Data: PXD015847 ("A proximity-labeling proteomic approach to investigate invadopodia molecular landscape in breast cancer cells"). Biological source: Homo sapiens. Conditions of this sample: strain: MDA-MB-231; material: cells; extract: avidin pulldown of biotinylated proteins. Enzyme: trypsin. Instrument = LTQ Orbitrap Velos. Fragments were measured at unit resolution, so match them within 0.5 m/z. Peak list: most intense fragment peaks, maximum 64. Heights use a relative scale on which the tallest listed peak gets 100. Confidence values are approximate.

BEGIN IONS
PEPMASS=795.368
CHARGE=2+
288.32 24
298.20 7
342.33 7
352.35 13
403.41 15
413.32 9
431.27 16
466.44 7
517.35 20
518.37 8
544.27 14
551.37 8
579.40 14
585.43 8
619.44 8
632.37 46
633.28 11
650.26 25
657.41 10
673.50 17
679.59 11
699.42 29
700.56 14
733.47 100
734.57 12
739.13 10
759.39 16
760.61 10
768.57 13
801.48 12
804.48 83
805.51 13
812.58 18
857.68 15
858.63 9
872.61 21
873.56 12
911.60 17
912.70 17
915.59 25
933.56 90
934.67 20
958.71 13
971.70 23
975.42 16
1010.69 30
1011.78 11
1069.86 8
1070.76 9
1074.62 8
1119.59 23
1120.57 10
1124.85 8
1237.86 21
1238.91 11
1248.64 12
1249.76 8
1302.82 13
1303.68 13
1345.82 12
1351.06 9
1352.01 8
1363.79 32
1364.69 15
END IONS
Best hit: LLDEE[Carbamidomethyl]EATDNDLR (moderate, 70%) / anything else (very low, 30%)
Observed mass: 1588.721 Da
Peaks accounted for: y2 at 288.32 | y3 at 403.41 | y4 at 517.35 | y5 at 632.37 | y6 at 733.47 | y7 at 804.48 | y8 at 933.56 | y9 at 1119.59 | y10 at 1248.64 | y11 at 1363.79 | y12++ at 739.13 | b3 at 342.33 | b5 at 657.41 | y9-H2O++ at 551.37 | y4 isotope at 518.37 | y5 isotope at 633.28 | y6 isotope at 734.57 | y7 isotope at 805.51 | y8 isotope at 934.67 | y9 isotope at 1120.57 | y10 isotope at 1249.76 | y11 isotope at 1364.69